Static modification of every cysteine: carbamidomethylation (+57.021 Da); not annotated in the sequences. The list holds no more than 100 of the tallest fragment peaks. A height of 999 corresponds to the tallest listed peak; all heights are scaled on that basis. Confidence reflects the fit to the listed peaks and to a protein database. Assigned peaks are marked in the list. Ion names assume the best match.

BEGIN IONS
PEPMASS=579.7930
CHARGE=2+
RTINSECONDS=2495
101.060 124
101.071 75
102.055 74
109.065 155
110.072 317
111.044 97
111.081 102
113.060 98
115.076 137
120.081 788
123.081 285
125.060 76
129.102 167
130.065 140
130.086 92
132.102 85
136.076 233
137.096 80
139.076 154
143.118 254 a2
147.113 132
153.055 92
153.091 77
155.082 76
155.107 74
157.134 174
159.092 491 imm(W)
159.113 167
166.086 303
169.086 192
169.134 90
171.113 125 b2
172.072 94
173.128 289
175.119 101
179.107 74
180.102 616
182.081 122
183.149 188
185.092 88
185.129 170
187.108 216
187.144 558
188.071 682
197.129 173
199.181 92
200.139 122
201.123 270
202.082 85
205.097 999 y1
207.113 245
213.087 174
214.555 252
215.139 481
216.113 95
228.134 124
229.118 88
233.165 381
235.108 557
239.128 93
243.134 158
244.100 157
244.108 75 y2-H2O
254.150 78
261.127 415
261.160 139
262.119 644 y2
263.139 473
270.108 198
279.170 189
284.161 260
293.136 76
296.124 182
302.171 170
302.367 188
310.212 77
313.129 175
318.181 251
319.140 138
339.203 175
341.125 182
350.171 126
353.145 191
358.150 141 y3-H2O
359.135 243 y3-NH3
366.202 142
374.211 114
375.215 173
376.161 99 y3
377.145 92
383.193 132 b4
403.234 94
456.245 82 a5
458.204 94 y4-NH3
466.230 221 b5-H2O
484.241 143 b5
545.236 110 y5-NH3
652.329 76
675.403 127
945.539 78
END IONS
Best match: IGPDTISVNGW
Probability correct: 0.99
Modifications: none; Elemental formula: C52H79N13O17; Matched intensity: 19%; Bond coverage: 6 of 10; Observed mass: 1157.571 Da; Residues the ladder does not order: I1-G2, P3-D4, I6-V8

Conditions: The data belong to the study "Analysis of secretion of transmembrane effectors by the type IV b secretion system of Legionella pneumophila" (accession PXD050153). Source species: Legionella pneumophila. The study asks how transmembrane-domain effectors of Legionella pneumophila are secreted by the type IVb (Dot/Icm) secretion system. Bacterial crude membranes were separated on a sucrose density gradient into 12 fractions, and fractions were analysed by in-gel digestion and LC-MS/MS to profile effector localisation. Some inner membrane samples were urea-extracted before analysis. Digestion enzyme: trypsin. MS2 spectra: HCD, acquired on Q Exactive.